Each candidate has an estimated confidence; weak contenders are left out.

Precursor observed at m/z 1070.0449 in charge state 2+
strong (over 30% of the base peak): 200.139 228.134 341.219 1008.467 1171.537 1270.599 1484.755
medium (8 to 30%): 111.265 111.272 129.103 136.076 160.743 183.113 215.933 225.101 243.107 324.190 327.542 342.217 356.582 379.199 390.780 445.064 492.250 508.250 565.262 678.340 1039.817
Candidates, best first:
1. NLLANQTLVYSQDLGEMTK isolated at M+1 (90%)
Elemental formula: C92H152N24O32S
Bonds covered: 10 of 18
Source protein: Outer kinetochore KNL1 complex subunit KNL1 (KNL1, Q8NG31)
Organism: Homo sapiens
Peak annotations:
- 379.199: y3
- 508.250: y4
- 565.262: y5
- 678.340: y6
- 1008.467: y9
- 1171.537: y10
- 1270.599: y11
- 1484.755: y13
- 228.134: b2
- 341.219: b3
- 129.103: y1-H2O
- 324.190: b3-NH3
- 200.139: a2
- 243.107: internal NQ
- 136.076: immonium Y

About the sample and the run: Organism of origin: Homo sapiens. Peptides were produced with trypsin as the protease. Fragmentation mode: HCD.